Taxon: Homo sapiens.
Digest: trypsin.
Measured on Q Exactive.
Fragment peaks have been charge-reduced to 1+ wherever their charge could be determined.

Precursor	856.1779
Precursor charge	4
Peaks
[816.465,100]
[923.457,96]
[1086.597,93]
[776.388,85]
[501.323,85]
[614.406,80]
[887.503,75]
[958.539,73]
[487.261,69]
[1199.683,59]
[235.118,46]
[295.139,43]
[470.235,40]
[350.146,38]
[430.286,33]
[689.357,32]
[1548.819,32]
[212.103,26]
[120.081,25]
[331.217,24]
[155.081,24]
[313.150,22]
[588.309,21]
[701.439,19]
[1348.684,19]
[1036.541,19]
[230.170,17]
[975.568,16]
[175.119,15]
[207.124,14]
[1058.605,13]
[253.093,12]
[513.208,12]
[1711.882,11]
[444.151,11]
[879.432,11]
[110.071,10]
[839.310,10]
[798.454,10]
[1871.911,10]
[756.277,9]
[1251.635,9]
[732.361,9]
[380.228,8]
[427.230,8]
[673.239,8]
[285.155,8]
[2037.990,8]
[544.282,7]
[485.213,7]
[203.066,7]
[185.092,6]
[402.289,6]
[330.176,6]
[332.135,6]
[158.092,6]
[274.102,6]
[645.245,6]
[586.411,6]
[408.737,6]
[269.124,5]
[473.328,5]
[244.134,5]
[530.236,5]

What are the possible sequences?
[TMT6plex]-TVAISDAAQLPHDYC[Carbamidomethyl]TTPGGTLFSTTPGGTR - 99%

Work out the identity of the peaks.
110.071 is imm. H; 120.081 is imm. F; 155.081 is internal PG; 158.092 is y1-NH3; 175.119 is y1; 203.066 is internal SD; 207.124 is internal PH-CO; 212.103 is internal PGG; 230.170 is tag ion; 235.118 is internal PH; 244.134 is y5++; 253.093 is internal HD; 274.102 is internal SDA; 313.150 is internal TPGG; 331.217 is b1; 350.146 is internal PHD; 402.289 is a2; 430.286 is b2; 470.235 is y5-NH3; 473.328 is a3; 487.261 is y5; 501.323 is b3; 513.208 is internal PHDY; 586.411 is a4; 588.309 is y6; 614.406 is b4; 673.239 is internal PHDYC[Carbamidomethyl]; 689.357 is y7; 701.439 is b5; 776.388 is y8; 798.454 is b6-H2O; 816.465 is b6; 887.503 is b7; 923.457 is y9; 958.539 is b8; 1036.541 is y10; 1058.605 is a9; 1086.597 is b9; 1199.683 is b10; 1251.635 is y13; 1348.684 is y14; 1548.819 is b13; 1711.882 is b14; 1871.911 is b15

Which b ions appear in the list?
b1, b2, b3, b4, b5, b6, b7, b8, b9, b10, b13, b14 and b15.

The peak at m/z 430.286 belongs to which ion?
Identity of m/z 430.286: b2 - the first 2 residues (TV), charge 1+.

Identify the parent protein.
Eukaryotic translation initiation factor 4E-binding protein 2 (EIF4EBP2, Q13542), residues 21 to 51.